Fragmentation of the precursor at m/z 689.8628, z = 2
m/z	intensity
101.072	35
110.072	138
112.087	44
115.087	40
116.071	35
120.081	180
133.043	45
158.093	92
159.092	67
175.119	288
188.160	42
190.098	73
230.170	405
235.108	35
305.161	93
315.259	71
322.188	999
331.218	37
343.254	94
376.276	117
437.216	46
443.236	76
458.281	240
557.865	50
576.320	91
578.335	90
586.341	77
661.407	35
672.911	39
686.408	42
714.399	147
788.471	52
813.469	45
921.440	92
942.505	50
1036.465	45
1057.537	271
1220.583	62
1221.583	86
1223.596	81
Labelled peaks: 175.119 = y1 +R | 322.188 = y2 +F | 437.216 = y3 +D | 921.440 = y7 | 1036.465 = y8 +D | 343.254 = b1 +(+229.16)-L | 458.281 = b2 +D | 586.341 = b3 +Q | 714.399 = b4 +Q | 813.469 = b5 +V | 942.505 = b6 +E | 1057.537 = b7 +D | 158.093 = y1-NH3 | 305.161 = y2-NH3 | 315.259 = a1 | 686.408 = a4 | 101.072 = immonium Q | 112.087 = immonium R-NH3 | 120.081 = immonium F | 230.170 = tag ion
Top candidate: (+229.16)-LDQQVEDFR
Confidence: near certain, 99%
Calculated monoisotopic mass: 1377.7091 Da | Mass error: +1.4 ppm | Bonds covered: 8 of 8 | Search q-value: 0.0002 | Source protein: Apolipoprotein A-IV (APOA4, Q32PJ2) | Taxon: Bos taurus

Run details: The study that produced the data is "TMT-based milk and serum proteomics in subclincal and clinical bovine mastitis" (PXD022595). Source species: Bos taurus. BCA protein assay; 35 µg protein reduced (DTT), alkylated (IAA), acetone-precipitated, trypsin-digested; TMT sixplex labelling with pooled internal standard; DDA LC-MS/MS on Q Exactive. Sample details: material: serum. Digestion was done with trypsin. The mass spectrometer used for acquisition was Q Exactive.